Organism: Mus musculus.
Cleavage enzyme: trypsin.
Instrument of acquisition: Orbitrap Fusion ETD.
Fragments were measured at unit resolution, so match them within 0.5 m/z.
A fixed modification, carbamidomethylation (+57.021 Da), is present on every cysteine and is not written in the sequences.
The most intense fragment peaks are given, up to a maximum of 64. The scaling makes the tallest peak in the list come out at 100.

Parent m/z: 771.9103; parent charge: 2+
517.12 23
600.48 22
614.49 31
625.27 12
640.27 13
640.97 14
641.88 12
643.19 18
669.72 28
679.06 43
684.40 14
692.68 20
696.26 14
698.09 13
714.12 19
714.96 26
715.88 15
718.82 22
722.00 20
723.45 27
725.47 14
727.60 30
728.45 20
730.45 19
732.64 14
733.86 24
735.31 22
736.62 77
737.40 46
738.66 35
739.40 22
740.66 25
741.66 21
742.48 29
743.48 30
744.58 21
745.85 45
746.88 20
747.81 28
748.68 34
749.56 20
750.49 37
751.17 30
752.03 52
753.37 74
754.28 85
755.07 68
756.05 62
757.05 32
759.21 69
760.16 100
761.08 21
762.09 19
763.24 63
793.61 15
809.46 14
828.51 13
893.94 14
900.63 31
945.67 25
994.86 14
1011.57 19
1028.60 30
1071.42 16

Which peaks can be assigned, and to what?
900.63  y8
1028.60  y9 +Q
614.49  y11²⁺ +AK
679.06  y12²⁺ +E
736.62  y13²⁺ +D
643.19  b6
828.51  b8 +NA
1071.42  b10 +QD
625.27  b6-H2O
739.40  b7-H2O
763.24  prec-H2O²⁺

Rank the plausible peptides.
ADEAKQNAQDVLLK
ID confidence: confident, 99%
Next best: none found